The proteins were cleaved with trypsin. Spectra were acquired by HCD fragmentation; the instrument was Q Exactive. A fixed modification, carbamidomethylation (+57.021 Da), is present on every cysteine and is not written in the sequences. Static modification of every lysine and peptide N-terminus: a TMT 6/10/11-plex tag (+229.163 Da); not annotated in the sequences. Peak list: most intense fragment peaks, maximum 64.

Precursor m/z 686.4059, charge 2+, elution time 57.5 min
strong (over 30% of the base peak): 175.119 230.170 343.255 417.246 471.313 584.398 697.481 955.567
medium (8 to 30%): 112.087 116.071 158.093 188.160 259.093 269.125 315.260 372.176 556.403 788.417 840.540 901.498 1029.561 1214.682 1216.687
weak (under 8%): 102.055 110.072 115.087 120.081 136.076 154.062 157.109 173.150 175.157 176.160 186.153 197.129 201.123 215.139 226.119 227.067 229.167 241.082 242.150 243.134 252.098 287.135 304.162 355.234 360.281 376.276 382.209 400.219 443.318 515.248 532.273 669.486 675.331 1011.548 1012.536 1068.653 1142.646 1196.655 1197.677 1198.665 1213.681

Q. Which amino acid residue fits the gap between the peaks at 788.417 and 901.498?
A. Taking the difference yields 113.081, in agreement with leucine or isoleucine (L/I), residue mass 113.084.

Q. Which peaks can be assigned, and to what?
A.
175.119,y1
304.162,y2
417.246,y3
532.273,y4
675.331,y5
788.417,y6
901.498,y7
1029.561,y8
343.255,b1
471.313,b2
584.398,b3
697.481,b4
840.540,b5
955.567,b6
1068.653,b7
157.109,y1-H2O
158.093,y1-NH3
287.135,y2-NH3
400.219,y3-NH3
515.248,y4-NH3
1011.548,y8-H2O
1012.536,y8-NH3
315.260,a1
443.318,a2
556.403,a3
669.486,a4
215.139,int. LE-CO
241.082,int. E[+14.0157]D-H2O
242.150,int. QL
243.134,int. LE
259.093,int. E[+14.0157]D
355.234,int. QLL
372.176,int. LE[+14.0157]D
102.055,imm(E)
112.087,imm(R-NH3)
230.170,whole tag

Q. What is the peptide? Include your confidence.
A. {"LQLLE[+14.0157]DLER": "90%"}

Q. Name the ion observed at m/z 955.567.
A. The m/z 955.567 peak is b6, meaning the first 6 residues (LQLLED), charge 1+.